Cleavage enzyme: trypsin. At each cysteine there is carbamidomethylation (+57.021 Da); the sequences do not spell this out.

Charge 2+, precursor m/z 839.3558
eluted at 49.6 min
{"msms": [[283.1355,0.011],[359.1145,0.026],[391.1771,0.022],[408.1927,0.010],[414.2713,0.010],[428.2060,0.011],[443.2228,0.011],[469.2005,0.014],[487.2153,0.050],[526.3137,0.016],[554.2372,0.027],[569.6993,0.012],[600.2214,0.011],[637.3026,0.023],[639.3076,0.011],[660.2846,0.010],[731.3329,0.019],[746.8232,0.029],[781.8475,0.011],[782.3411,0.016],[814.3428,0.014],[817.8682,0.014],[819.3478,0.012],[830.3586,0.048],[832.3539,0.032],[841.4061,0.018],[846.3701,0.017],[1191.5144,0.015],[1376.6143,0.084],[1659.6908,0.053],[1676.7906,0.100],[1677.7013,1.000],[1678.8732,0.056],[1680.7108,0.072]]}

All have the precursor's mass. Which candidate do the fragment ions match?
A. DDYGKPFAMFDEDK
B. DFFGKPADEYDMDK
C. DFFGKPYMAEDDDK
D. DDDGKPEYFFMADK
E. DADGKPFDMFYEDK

(E)
A count of matched b and y ions gives 2 for A, 1 for B, 2 for C, 1 for D and 10 for E.

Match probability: 0.99
Ions assigned:
* 1677.7013 = precursor+
* 1376.6143 = y11+
* 487.2153 = b5+
* 830.3586 = precursor-H2O++
* 832.3539 = y6+
* 554.2372 = y4+
* 359.1145 = b4+
* 391.1771 = y3+
* 731.3329 = b7+
* 846.3701 = b8+
* 1191.5144 = y9+
* 469.2005 = b5-H2O+
* 814.3428 = y6-H2O+
* 781.8475 = y13++